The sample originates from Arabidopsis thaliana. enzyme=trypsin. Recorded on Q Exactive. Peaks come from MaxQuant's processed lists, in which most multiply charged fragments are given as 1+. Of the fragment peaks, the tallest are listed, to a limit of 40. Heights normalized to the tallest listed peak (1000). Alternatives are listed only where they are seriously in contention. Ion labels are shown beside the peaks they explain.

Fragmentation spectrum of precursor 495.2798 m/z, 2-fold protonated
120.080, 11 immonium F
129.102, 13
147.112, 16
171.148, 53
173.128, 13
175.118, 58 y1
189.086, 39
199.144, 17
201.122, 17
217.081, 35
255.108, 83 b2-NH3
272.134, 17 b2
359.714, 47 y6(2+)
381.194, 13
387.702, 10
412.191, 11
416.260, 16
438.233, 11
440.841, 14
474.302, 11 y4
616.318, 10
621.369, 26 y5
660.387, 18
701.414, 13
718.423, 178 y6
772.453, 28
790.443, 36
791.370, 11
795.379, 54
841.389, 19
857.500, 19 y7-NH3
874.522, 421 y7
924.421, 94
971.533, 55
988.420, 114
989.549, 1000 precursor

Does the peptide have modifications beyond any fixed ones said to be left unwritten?
Nope.

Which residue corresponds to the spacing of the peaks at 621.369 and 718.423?
The observed gap, 97.054, agrees with the residue mass of proline (P), 97.053.

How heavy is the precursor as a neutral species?
From (m/z − 1.00728) × 2 we get 988.545 Da.

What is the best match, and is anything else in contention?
{"DRPFVLSR": "high"}

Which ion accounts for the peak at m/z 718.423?
For m/z 718.423, the assignment is y6: the last 6 residues (PFVLSR), charge 1+.

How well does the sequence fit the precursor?
The theoretical m/z is 495.2800, which gives an error of -0.4 ppm.